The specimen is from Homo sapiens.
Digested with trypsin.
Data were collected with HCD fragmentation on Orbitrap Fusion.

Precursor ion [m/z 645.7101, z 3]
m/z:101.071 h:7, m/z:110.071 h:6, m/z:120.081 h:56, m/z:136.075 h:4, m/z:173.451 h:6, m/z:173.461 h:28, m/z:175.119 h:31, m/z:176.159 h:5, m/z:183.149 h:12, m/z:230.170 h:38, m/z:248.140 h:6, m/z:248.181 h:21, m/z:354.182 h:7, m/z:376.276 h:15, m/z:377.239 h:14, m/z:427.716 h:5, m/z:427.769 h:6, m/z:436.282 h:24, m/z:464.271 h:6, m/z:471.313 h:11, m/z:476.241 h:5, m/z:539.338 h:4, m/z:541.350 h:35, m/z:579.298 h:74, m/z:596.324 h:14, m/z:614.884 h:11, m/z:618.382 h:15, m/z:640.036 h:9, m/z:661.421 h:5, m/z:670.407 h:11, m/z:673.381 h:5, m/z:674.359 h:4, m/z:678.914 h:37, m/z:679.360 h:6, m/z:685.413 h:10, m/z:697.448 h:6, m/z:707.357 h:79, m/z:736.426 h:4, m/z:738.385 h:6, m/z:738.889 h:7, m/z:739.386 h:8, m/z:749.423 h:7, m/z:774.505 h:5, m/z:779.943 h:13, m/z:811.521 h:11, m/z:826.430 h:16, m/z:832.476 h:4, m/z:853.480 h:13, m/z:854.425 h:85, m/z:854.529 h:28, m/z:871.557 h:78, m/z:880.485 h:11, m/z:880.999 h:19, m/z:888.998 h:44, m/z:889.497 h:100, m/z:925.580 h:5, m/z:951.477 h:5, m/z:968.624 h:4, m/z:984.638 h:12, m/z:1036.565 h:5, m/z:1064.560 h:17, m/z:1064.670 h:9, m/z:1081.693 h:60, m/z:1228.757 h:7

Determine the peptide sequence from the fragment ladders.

With m/z 645.7101 and charge 3+, the precursor has a neutral mass of 1934.108 Da.

The y ions, taken from the C-terminus, build up from water plus a proton (19.018):
y1 175.119: +156.101 = R
y3 661.421: +486.302 = maybe E + K(+229.16); order not shown
y4 774.505: +113.084 = L/I
y5 871.557: +97.052 = P
y6 984.638: +113.081 = L/I
y7 1081.693: +97.055 = P
y8 1228.757: +147.064 = F
From the final y ion to the whole peptide (MH+): 706.36 = a gap of unknown composition

Reading from the N-terminal end, the b series starts at a proton (1.007):
b1 377.239: +376.232 = F with the terminal +229.16
b2 464.271: +87.032 = S
b3 579.298: +115.027 = D
b4 707.357: +128.059 = Q
b5 854.425: +147.068 = F
b6 951.477: +97.052 = P
b7 1064.560: +113.083 = L/I

Sequence with mass gaps: [TMT6plex]-FSDQFPLPL<486.302>R. Each L may be isoleucine.

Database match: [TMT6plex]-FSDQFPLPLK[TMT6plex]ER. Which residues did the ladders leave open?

- K[TMT6plex]E: calculated 486.300, observed 486.302
The peptide's calculated mass is 1934.103 Da.

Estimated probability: 99%
Identified fragments: y1 (175.119), y3 (661.421), y4 (774.505), y5 (871.557), y5^2 (436.282), y6 (984.638), y7 (1081.693), y7^2 (541.350), y8 (1228.757), y8^2 (614.884), y9^2 (678.914), y10^2 (736.426), y11^2 (779.943), b1 (377.239), b2 (464.271), b3 (579.298), b4 (707.357), b5 (854.425), b6 (951.477), b7 (1064.560), b11^2 (880.999), y5-NH3 (854.529), y5-NH3^2 (427.769), y7-NH3 (1064.670), a4 (679.360), a5 (826.430), a7 (1036.565), prec-NH3^3 (640.036), int PLK[TMT6plex]E (697.448), imm. Q (101.071), imm. F (120.081), intact tag (230.170)